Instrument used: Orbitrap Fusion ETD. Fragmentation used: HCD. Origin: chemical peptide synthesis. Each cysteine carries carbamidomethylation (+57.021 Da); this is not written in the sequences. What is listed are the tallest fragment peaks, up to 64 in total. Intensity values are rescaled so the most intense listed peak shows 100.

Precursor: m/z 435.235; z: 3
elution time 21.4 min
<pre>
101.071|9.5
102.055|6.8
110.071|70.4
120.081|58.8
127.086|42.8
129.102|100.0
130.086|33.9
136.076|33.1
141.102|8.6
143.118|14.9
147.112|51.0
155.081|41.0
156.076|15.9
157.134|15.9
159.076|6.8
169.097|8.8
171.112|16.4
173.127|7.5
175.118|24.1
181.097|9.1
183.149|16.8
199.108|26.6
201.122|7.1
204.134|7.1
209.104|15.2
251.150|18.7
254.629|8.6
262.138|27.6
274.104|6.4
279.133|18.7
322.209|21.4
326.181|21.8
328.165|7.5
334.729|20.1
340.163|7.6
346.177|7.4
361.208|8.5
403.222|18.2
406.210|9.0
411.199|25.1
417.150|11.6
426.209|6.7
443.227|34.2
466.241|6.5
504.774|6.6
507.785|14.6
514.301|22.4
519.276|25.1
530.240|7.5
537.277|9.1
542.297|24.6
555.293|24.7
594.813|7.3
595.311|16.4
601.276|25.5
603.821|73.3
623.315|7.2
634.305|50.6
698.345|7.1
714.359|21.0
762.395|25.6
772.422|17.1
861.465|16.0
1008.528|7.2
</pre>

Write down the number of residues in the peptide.
A total of 12 residues.

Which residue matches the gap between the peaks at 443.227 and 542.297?
The gap amounts to 99.070; the matching residue is valine (V) at residue mass 99.068.

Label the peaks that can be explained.
147.11 (y1 +K), 262.14 (y2 +D), 361.21 (y3 +V), 519.28 (y5 +SA), 634.31 (y6 +D), 762.40 (y7 +K), 861.47 (y8 +V), 1008.53 (y9 +F), 504.77 (y9++), 555.29 (y10++ +T), 603.82 (y11++ +P), 443.23 (b4), 542.30 (b5 +V), 129.10 (y1-H2O), 130.09 (y1-NH3), 594.81 (y11-H2O++), 595.31 (y11-NH3++), 514.30 (a5), 274.10 (internal DSA), 328.17 (internal PTF-H2O), 346.18 (internal PTF), 120.08 (imm(F))

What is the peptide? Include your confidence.
- PPTFVKDSAVDK (99%)

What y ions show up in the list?
y1, y2, y3, y5, y6, y7, y8, y9, y10 and y11.

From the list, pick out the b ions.
b4 and b5.

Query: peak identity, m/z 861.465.
That's y8 at m/z 861.465, in other words the last 8 residues (VKDSAVDK), charge 1+.